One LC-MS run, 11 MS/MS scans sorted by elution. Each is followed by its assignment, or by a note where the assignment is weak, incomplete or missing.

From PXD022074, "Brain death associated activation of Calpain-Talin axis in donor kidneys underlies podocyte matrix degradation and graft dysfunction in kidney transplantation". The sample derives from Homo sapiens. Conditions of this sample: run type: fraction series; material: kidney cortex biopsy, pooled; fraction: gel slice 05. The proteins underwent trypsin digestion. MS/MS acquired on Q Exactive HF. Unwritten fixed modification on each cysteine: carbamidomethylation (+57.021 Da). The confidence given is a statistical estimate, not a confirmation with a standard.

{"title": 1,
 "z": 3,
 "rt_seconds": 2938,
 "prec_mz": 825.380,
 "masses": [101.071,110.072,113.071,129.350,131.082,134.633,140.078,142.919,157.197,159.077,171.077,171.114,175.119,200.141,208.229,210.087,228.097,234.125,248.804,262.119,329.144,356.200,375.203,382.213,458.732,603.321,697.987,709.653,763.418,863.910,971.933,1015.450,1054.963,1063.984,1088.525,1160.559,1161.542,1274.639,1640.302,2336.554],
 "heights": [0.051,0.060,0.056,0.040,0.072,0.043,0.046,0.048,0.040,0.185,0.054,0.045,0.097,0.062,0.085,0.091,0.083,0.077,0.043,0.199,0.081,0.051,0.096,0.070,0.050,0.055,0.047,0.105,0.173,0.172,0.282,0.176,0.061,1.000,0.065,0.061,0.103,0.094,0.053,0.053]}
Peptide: ASSTPSSETQEEFVDDFRVGER as its M+1 isotope (high, 90%)
Modified residues: none
Bonds covered: 7 of 21
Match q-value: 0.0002
Protein match: CAP-Gly domain-containing linker protein 1 (CLIP1, P30622)
Location: 42-63
Fragment annotation:
* 1063.984 = y18++
* 971.933 = y16++
* 159.077 = b2
* 1015.450 = y17++
* 763.418 = y6
* 863.910 = y14++
* 175.119 = y1
* 228.097 = b3-H2O
* 329.144 = b4-H2O
* 131.082 = a2
* 382.213 = y6++
* 1054.963 = y18-H2O++
* 101.071 = imm(Q)

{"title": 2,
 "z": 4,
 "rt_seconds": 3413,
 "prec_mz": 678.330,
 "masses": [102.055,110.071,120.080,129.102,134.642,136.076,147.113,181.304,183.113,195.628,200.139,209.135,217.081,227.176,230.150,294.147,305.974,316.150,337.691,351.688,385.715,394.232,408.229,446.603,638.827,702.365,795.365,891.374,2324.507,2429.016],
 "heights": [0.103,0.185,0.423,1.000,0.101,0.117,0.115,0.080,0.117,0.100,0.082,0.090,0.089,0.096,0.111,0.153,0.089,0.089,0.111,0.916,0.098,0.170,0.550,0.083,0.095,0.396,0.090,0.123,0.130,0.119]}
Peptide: HLHSLNLLSSEGGSDEHDINFLM[Oxidation]K as its M+1 isotope (low, 60%)
Fragment annotation:
* 129.102 = y1-H2O
* 351.688 = b6++
* 408.229 = b7++
* 120.080 = imm(F)
* 702.365 = b6
* 110.071 = imm(H)
* 294.147 = y2
* 891.374 = y16++
* 147.113 = y1
* 230.150 = y2-CH4SO
* 102.055 = imm(E)
* 227.176 = int LL
* 217.081 = int SE

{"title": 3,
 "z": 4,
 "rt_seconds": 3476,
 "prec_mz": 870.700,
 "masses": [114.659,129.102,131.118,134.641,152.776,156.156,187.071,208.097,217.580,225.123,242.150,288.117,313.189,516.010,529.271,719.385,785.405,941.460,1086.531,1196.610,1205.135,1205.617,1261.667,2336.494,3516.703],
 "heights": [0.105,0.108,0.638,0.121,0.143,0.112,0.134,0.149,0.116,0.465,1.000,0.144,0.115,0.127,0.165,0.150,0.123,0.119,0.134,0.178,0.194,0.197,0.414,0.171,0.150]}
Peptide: IQAGEGETAVLNQLQEKNHTLQEQVTQLTEK as its M+2 isotope (low, 45%) or IQAGEGETAVLN[Deamidated]QLQEKNHTLQEQVTQLTEK as its M+1 isotope (very low, 5%)
A deamidated peptide is hard to tell from a heavier isotope of the unmodified one.
Fragment annotation (best match):
* 242.150 = b2
* 225.123 = b2-NH3
* 1261.667 = y21++
* 1205.135 = y20++
* 1196.610 = y20-NH3++
* 719.385 = y6
* 288.117 = int GET
* 187.071 = int GE
* 313.189 = b3
* 129.102 = y1-H2O

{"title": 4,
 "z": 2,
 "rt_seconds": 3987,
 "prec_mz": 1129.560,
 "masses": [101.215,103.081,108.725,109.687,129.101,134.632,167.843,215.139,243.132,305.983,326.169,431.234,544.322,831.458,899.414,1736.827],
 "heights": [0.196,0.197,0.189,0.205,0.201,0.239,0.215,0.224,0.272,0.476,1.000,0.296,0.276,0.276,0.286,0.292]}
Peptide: ELTLPEQTFM[Oxidation]GYWTIGQAR as its M+1 isotope (low, 55%)
Fragment annotation:
* 326.169 = b3-H2O
* 431.234 = y4
* 544.322 = y5
* 831.458 = y7
* 243.132 = b2
* 215.139 = a2

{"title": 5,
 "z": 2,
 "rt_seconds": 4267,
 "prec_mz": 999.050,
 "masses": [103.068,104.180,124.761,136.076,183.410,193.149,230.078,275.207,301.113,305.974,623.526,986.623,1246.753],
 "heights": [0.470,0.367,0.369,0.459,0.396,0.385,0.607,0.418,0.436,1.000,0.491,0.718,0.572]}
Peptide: NDAQSAYFIGLLISLDKK as its M+1 isotope (high, 90%)
Modified residues: none
Bonds covered: 4 of 17
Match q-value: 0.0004
Protein match: Macrophage mannose receptor 1 (MRC1, P22897)
Location: 854-871
Fragment annotation:
* 986.623 = y9
* 230.078 = b2
* 136.076 = imm(Y)
* 301.113 = b3
* 275.207 = y2

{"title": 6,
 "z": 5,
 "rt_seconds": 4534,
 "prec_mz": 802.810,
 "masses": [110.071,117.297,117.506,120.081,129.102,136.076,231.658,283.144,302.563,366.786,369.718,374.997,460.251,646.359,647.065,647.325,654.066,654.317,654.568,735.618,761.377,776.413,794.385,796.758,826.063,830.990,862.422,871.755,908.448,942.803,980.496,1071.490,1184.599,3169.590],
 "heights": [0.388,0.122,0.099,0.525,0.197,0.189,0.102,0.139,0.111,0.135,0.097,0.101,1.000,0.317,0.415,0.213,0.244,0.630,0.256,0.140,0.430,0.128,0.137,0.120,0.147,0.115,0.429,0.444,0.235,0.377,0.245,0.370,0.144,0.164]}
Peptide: ADLEKLTSLSDRYVSHFETEGPHVLLYFDSVPTSR as its M+1 isotope (low, 60%)
Fragment annotation:
* 460.251 = y4
* 120.081 = imm(F)
* 871.755 = b23+++
* 761.377 = y7
* 110.071 = imm(H)
* 1071.490 = y9
* 646.359 = y6
* 908.448 = y8
* 136.076 = imm(Y)
* 826.063 = b22+++
* 1184.599 = y10

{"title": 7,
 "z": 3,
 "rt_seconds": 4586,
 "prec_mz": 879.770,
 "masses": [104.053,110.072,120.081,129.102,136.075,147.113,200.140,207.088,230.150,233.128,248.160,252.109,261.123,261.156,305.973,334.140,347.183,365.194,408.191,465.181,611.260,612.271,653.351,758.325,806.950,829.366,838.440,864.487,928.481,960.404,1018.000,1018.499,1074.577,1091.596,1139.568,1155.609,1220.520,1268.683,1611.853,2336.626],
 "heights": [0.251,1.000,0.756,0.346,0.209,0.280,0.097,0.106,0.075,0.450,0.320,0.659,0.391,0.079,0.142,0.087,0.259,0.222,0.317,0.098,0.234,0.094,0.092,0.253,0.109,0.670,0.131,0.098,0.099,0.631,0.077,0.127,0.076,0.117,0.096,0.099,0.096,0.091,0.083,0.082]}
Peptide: HNIMDFAMPYFIQVM[Oxidation]KEYLTK as its M+2 isotope (very high, 99%)
Modified residues: oxidation on M15
Bonds covered: 13 of 20
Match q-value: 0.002
Protein match: Clathrin heavy chain 1 (CLTC, Q00610)
Location: 1589-1609
Fragment annotation:
* 110.072 = imm(H)
* 120.081 = imm(F)
* 829.366 = b7
* 252.109 = b2
* 960.404 = b8
* 233.128 = int PY-CO
* 261.123 = int PY
* 129.102 = y1-H2O
* 248.160 = y2
* 408.191 = int PYF
* 147.113 = y1
* 347.183 = b3-H2O
* 758.325 = b6
* 104.053 = imm(M)
* 611.260 = b5
* 365.194 = b3
* 136.075 = imm(Y)
* 838.440 = y13++
* 1155.609 = y9
* 928.481 = y7
* 465.181 = int MDFA
* 864.487 = y7-CH4SO
* 1220.520 = b10
* 653.351 = y5
* 1268.683 = y10
* 334.140 = int DFA
* 230.150 = y2-H2O

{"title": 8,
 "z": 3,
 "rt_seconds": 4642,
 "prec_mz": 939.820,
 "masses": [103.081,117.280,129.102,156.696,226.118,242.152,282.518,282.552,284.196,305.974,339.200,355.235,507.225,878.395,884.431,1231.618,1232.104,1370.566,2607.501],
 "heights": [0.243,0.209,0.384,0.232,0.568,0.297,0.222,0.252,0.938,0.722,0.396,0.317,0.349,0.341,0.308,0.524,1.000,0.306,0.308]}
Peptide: LGIAPQIQDLLGKVDFTEEEISNMR as its M+1 isotope (moderate, 65%) or LGIAPQ[Deamidated]IQDLLGKVDFTEEEISNMR (very low, 10%) or LGIAPQIQ[Deamidated]DLLGKVDFTEEEISNMR (very low, 10%)
A deamidated peptide is hard to tell from a heavier isotope of the unmodified one.
Protein match: Ras GTPase-activating-like protein IQGAP2 (IQGAP2, Q13576)
Location: 159-183
Fragment annotation (best match):
* 284.196 = b3
* 1231.618 = y21++
* 339.200 = int PQI
* 507.225 = y4
* 878.395 = y7
* 355.235 = b4
* 884.431 = y15++
* 1370.566 = y11
* 242.152 = int GIA

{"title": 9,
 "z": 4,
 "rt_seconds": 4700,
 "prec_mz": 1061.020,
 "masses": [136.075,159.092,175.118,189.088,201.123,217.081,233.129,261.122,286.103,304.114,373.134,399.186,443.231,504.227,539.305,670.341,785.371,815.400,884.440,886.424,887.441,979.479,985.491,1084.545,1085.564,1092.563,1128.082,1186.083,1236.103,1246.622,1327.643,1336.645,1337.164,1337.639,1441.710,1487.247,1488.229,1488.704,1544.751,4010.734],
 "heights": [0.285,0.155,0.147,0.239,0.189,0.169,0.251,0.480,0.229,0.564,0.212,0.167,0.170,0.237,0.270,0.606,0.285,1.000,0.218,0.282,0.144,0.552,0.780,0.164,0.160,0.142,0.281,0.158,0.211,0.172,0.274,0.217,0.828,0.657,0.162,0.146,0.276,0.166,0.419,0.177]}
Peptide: SESLSPYTTWLSTISDTDALLAEWDKSGVVTVDMGGHIR as its M+3 isotope (high, 90%)
Modified residues: none
Bonds covered: 13 of 38
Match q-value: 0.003
Protein match: von Willebrand factor A domain-containing protein 8 (VWA8, A3KMH1)
Location: 1471-1509
Fragment annotation:
* 985.491 = y9
* 670.341 = y6
* 304.114 = b3
* 261.122 = int PY
* 136.075 = imm(Y)
* 785.371 = y7
* 1327.643 = y25-H2O++
* 539.305 = y5
* 233.129 = y4-NH3++
* 189.088 = a2
* 504.227 = b5
* 286.103 = b3-H2O
* 884.440 = y8
* 1336.645 = y25++
* 201.123 = int SL
* 443.231 = y13+++
* 217.081 = b2
* 399.186 = b4-H2O
* 1084.545 = y10
* 159.092 = imm(W)
* 175.118 = y1
* 1487.247 = y28++

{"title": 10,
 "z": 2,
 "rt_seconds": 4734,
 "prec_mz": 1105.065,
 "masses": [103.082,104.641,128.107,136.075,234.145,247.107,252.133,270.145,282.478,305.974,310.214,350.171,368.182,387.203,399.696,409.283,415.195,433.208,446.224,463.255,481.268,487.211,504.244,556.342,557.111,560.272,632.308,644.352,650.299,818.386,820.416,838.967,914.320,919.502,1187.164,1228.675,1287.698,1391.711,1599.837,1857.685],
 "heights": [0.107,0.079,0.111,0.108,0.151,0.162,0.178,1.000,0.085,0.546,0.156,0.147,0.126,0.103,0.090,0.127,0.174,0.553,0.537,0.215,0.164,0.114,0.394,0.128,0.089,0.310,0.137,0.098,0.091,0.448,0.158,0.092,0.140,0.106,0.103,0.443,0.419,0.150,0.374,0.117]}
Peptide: [Acetyl]-LNYAQWYPIVVFLNPDSK (high, 90%)
Modified residues: acetylation on the N-terminus
Bonds covered: 11 of 17
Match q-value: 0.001
Protein match: Tight junction protein 1 (TJP1, Q07157)
Location: 716-733
Fragment annotation:
* 270.145 = b2
* 433.208 = b3
* 446.224 = y4
* 818.386 = b6
* 1228.675 = y11
* 504.244 = b4
* 560.272 = y5
* 252.133 = b2-H2O
* 415.195 = b3-H2O
* 820.416 = y7
* 310.214 = int PIV
* 234.145 = y2
* 632.308 = b5
* 409.283 = int PIVV
* 487.211 = b4-NH3
* 128.107 = a1
* 136.075 = imm(Y)
* 919.502 = y8

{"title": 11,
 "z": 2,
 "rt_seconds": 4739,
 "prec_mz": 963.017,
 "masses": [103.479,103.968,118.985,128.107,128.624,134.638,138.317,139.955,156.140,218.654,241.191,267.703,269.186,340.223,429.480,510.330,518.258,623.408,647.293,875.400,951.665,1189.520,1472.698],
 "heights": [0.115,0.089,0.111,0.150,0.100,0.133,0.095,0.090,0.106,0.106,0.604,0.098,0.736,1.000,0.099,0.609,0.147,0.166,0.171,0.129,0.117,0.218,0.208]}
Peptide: [Acetyl]-ILAIGLINEALDEGDAQK (high, 90%)
Modified residues: acetylation on the N-terminus
Bonds covered: 9 of 17
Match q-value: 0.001
Protein match: Ras GTPase-activating-like protein IQGAP1 (IQGAP1, P46940)
Location: 539-556
Fragment annotation:
* 340.223 = b3
* 269.186 = b2
* 510.330 = b5
* 241.191 = a2
* 1189.520 = y11
* 1472.698 = y14
* 647.293 = y6
* 623.408 = b6
* 128.107 = a1
* 518.258 = y5
* 875.400 = y8